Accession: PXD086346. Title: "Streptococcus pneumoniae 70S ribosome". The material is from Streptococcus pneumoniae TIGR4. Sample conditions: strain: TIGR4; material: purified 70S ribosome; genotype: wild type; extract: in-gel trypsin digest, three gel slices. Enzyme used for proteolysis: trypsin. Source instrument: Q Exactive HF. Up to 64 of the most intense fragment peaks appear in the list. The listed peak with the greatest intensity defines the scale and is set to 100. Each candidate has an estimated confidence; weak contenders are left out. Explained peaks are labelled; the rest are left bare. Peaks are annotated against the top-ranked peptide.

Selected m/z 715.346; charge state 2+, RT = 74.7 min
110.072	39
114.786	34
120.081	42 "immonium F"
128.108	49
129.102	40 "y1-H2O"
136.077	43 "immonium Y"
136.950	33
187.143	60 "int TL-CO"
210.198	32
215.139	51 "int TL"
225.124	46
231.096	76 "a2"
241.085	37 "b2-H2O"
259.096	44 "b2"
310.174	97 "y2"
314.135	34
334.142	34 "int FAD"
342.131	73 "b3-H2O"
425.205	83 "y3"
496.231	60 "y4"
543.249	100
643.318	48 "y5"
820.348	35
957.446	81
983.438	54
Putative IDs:
1. EETLSNLFADYK (prob. 0.90)
PTMs: none
Formula: C64H96N14O23
Cleavages seen: 5 of 11
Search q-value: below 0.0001
Source protein: Threonine dehydratase (SP_0454, A0A0H2UNT1)
Taxon: Streptococcus pneumoniae
Stretches of unproven order: T3-L7, Y11-K12